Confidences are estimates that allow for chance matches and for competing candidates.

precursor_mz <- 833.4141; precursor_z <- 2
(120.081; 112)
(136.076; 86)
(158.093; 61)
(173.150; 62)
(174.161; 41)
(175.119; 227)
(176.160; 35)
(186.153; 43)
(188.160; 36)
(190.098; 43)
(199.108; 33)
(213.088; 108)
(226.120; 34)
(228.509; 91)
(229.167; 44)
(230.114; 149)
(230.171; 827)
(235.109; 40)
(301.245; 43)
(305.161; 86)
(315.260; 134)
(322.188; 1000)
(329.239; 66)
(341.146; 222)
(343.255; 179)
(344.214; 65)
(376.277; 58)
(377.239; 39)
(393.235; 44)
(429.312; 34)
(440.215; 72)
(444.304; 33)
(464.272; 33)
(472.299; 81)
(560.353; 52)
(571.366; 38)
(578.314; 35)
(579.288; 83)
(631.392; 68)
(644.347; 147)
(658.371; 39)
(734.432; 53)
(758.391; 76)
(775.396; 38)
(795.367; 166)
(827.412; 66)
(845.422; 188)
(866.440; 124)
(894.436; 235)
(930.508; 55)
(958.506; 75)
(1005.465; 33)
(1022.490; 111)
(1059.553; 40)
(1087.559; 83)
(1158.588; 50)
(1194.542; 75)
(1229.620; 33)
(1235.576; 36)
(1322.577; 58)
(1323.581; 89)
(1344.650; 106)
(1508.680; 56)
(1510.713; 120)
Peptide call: [+229.1629]-IEGDNSLEAADFR (very high, 99%)
Modifications: a TMT 6/10/11-plex tag on the N-terminus
Chemical formula: C68[13C]4H113N18[15N]O26
Precursor mass error: -4.3 ppm
Order not fixed by the main ion series: G3-D4
Fragment matches: 175.12 (y1); 322.19 (y2); 579.29 (y5); 1022.49 (y9); 1194.54 (y11); 1323.58 (y12); 343.26 (b1); 472.30 (b2); 644.35 (b4); 758.39 (b5); 845.42 (b6); 958.51 (b7); 1087.56 (b8); 1158.59 (b9); 1229.62 (b10); 1344.65 (b11); 158.09 (y1-NH3); 305.16 (y2-NH3); 1005.47 (y9-NH3); 827.41 (b6-H2O); 315.26 (a1); 444.30 (a2); 930.51 (a7); 1059.55 (a8); 120.08 (Imm-F); 230.17 (tag ion)

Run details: Sample origin: Saccharomyces cerevisiae. Experimental condition: strain: BY4743 (diploid); material: isolated nuclei. The digest was prepared with trypsin. Acquisition was done on Q Exactive.